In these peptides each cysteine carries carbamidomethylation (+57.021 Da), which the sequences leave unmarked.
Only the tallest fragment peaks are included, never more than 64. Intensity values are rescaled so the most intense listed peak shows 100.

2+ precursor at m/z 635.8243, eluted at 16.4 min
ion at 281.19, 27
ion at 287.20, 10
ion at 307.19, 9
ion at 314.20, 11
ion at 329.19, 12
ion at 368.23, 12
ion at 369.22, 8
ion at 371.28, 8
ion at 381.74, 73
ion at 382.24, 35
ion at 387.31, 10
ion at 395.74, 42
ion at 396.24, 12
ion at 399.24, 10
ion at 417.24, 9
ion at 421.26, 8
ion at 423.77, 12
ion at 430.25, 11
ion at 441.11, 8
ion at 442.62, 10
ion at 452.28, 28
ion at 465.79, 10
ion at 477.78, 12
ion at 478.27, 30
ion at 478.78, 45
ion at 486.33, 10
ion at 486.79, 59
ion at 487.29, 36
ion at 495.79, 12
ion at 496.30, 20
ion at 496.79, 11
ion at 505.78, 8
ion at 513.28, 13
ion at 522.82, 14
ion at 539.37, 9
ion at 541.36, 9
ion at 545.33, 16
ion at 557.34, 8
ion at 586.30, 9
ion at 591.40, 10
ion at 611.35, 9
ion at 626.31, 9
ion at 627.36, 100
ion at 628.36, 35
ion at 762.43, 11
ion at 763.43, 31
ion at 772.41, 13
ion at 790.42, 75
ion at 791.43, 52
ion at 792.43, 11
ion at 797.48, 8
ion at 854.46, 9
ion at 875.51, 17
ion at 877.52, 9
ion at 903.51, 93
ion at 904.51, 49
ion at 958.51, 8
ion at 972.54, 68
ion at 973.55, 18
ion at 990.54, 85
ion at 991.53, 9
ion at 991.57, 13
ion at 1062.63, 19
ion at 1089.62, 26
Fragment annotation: 281.19 is y_2 +VY; 368.23 is y_3 +S; 399.24 is b_3 +ERI; 513.28 is b_4 +N; 790.42 is b_6 +NY; 395.74 is b_6++; 903.51 is b_7 +I; 990.54 is b_8 +S; 1089.62 is b_9 +V; 626.31 is y_5-H2O; 854.46 is y_7-H2O; 382.24 is b_3-NH3; 496.30 is b_4-NH3; 772.41 is b_6-H2O; 972.54 is b_8-H2O; 371.28 is a_3; 762.43 is a_6; 875.51 is a_7; 904.51 is b_7 iso1; 991.53 is b_8 iso1
Leading candidate: ERINNYISVY (confident)
Calculated monoisotopic mass: 1269.6354 Da
Share of listed intensity explained: 43%
Bonds covered: 6 of 9
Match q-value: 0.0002
From protein: V-type proton ATPase subunit d (VMA6, P32366)
Protein positions: 336-345
Observed mass: 1269.634 Da

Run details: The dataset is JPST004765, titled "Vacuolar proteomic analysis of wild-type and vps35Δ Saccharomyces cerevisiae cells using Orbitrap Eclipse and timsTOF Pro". The analysed material came from Saccharomyces cerevisiae. Experimental condition: strain: BY4741; material: isolated vacuoles; genotype: wild type; time: stationary phase. Digest: trypsin. Expect fragment mass errors of up to 0.5 m/z.